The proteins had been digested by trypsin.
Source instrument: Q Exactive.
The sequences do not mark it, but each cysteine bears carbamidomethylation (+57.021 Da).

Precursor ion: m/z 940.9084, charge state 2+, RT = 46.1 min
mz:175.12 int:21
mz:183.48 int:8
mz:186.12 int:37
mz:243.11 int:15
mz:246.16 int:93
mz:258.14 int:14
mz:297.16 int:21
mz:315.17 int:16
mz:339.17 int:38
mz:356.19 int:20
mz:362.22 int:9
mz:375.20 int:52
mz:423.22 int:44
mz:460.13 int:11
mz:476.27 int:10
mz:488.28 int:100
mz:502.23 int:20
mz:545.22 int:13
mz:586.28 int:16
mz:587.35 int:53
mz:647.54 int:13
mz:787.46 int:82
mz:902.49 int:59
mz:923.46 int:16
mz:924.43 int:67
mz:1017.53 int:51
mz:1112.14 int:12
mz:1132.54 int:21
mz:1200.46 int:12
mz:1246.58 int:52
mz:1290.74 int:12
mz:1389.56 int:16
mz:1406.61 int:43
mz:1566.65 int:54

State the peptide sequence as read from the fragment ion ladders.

The precursor sits at m/z 940.9084 with charge 2+, so the neutral mass is 1879.802 Da.

Stepping through the y ions from the C-terminus, beginning from water plus a proton (19.018):
y1 175.12: +156.10 = R
y2 246.16: +71.04 = A
y3 375.20: +129.04 = E
y4 488.28: +113.08 = L/I
y5 587.35: +99.07 = V
y7 787.46: +200.11 = a gap that may be L/I + S, or T + V (this step gives no order)
y8 902.49: +115.03 = D
y9 1017.53: +115.04 = D
y10 1132.54: +115.01 = D
y11 1246.58: +114.04 = N
y12 1406.61: +160.03 = C(+57.02)
y13 1566.65: +160.04 = C(+57.02)
Interval from the last y ion to the full peptide (MH+): 314.16 = a gap that may be K + W (this step gives no order)

b series (read from the N-terminus; start 1.007, a proton):
b2 186.12: +185.11 = a gap that may be G + K (this step gives no order)
b3 315.17: +129.05 = E

Result: <185.11>ECCNDDD<200.11>VLEAR, incomplete where a mass is shown. Read L as L or I.

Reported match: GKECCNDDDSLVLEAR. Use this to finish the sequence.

- GK: calculated 185.116, observed 185.11
- SL: calculated 200.116, observed 200.11
The whole peptide comes to 1879.804 Da, against 1879.802 measured.

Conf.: 99%
Assigned peaks: y1 = 175.12, y2 = 246.16, y3 = 375.20, y4 = 488.28, y5 = 587.35, y7 = 787.46, y8 = 902.49, y9 = 1017.53, y10 = 1132.54, y11 = 1246.58, y12 = 1406.61, y13 = 1566.65, b2 = 186.12, b3 = 315.17, b3-18 = 297.16, internal KE = 258.14, internal NDDD = 460.13